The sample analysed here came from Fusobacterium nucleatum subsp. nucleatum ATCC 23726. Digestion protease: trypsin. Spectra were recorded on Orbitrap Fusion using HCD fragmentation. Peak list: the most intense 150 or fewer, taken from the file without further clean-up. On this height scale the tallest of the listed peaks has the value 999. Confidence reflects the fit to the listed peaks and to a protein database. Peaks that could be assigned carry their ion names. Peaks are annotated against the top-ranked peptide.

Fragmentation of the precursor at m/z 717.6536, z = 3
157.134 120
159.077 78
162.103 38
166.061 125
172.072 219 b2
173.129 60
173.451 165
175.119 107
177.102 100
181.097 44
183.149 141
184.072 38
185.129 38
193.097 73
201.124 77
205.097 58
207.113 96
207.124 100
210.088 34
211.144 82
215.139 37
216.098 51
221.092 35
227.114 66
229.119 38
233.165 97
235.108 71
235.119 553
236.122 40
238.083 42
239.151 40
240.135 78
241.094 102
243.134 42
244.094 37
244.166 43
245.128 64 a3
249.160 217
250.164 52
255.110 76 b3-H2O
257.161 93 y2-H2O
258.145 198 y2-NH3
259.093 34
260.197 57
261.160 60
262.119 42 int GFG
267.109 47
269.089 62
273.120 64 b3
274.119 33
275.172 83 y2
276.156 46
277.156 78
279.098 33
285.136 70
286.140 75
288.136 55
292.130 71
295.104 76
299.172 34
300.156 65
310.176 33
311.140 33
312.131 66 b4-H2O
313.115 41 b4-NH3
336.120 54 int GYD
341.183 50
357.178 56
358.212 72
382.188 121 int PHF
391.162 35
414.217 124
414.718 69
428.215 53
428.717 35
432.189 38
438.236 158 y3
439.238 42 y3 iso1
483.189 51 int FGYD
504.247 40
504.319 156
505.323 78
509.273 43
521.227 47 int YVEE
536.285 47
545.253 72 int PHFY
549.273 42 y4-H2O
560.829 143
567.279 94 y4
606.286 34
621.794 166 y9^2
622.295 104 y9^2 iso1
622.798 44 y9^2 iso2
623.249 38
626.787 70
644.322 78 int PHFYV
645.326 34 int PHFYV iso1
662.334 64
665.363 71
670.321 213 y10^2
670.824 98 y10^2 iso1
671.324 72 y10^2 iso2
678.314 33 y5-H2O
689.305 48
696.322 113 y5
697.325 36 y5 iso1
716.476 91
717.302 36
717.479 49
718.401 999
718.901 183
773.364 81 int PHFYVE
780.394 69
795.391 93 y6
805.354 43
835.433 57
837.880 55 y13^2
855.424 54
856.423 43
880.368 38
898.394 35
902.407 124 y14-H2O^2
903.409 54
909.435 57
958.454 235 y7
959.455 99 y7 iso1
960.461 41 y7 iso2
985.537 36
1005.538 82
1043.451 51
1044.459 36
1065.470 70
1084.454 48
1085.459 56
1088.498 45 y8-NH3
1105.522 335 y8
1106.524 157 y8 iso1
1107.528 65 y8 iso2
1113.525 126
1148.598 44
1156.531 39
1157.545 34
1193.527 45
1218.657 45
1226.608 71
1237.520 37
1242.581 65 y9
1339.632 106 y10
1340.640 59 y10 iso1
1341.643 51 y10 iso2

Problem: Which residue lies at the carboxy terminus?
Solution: Lysine (K).

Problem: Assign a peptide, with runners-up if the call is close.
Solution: GNTGFGYDPHFYVEEYQK
Probability correct: 99%

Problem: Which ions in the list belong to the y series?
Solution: y2, y3, y4, y5, y6, y7, y8, y9, y10 and y13.